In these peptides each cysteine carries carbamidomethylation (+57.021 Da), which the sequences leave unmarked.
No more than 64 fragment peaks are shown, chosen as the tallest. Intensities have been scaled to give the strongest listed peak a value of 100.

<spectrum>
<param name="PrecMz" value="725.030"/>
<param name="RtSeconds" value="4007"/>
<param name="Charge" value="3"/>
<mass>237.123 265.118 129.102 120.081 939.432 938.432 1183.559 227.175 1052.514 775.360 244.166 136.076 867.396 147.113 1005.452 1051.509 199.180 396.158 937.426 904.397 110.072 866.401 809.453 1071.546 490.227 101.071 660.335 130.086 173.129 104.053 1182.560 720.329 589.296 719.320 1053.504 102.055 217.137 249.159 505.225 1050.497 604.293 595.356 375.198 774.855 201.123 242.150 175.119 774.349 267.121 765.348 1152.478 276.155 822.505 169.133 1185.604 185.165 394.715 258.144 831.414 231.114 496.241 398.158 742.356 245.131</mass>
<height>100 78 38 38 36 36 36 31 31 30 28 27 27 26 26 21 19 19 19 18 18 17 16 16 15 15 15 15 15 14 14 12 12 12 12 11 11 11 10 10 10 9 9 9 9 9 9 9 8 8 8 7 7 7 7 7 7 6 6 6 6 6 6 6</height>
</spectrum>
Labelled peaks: y1 +R at 175.12, y3 +AE at 375.20, y4 +D at 490.23, y5 +V at 589.30, y6 +A at 660.34, y7 +D at 775.36, y8 +E at 904.40, y9 +T at 1005.45, y10 +M[Oxidation] at 1152.48, y14²⁺ at 774.35, b2 +IL at 227.18, b8 at 822.51, y14-CH4SO²⁺ at 742.36, y14-H2O²⁺ at 765.35, a2 at 199.18, imm. Q at 101.07, imm. E at 102.06, imm. M at 104.05, y14²⁺ iso1 at 774.86
Shortlist:
1. ILLQGTPVAQM[Oxidation]TEDAVDAER, 0.90
Formula: C91H153N25O34S
Theoretical neutral mass: 2172.0732 Da
Explained intensity: 24%
Backbone bonds with an ion: 12 of 19
Precursor neutral mass: 2172.068 Da
Residues the ladder does not order: L3-T6, P7-V8, A9-Q10, A18-E19

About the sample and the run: The sample is from Homo sapiens. Fragmentation type: HCD.